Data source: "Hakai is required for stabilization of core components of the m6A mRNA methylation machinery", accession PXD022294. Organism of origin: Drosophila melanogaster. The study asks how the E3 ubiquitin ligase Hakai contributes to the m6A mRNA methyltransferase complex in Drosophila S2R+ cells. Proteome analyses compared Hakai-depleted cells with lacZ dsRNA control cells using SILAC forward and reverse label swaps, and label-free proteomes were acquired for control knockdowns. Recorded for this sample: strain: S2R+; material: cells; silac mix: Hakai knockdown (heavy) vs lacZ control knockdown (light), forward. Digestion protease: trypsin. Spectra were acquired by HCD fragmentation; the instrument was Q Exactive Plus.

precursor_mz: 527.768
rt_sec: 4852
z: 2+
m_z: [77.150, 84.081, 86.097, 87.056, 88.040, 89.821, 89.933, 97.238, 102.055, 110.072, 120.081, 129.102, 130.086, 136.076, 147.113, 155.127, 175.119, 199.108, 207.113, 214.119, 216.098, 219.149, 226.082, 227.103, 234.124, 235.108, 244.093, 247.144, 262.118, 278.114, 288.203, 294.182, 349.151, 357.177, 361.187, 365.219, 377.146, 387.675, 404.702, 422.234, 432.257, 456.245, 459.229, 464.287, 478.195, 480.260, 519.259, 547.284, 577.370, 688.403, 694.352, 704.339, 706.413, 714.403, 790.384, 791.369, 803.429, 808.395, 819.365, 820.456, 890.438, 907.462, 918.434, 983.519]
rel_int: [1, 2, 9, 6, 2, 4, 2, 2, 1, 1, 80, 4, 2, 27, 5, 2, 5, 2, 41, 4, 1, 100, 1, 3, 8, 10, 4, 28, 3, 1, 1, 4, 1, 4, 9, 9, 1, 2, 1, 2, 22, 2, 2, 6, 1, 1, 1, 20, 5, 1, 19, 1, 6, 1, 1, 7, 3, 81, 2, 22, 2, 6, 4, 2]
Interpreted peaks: 175.12 is y1 | 288.20 is y2 | 432.26 is y4 | 547.28 is y5 | 694.35 is y6 | 808.40 is y7 | 404.70 is y7^2 | 907.46 is y8 | 247.14 is b2 | 361.19 is b3 | 790.38 is y7-18 | 791.37 is y7-17 | 890.44 is y8-17 | 219.15 is a2 | 519.26 is prec-17^2 | 214.12 is int(VN) | 234.12 is int(NF-28) | 262.12 is int(NF) | 377.15 is int(NFD) | 86.10 is imm L/I | 87.06 is imm N | 88.04 is imm D | 120.08 is imm F
Leading candidate: FVNFDGSLR
Confidence in the match: 90%
Could also be: none found
Elemental formula: C48H71N13O14
Monoisotopic mass: 1053.5243 Da
Matched intensity: 68%
Backbone bonds with an ion: 7 of 8
Protein match: Acyl-coenzyme A oxidase 1 (Acox1, Q7KML2)
Observed mass: 1053.521 Da
Looks chimeric with: AYNELVAFK, charge 2, m/z 527.78; its peaks: 147.11 is y1 | 235.11 is b2 | 294.18 is y2 | 349.15 is b3 | 365.22 is y3 | 464.29 is y4 | 478.20 is b4 | 577.37 is y5 | 706.41 is y6 | 820.46 is y7 | 983.52 is y8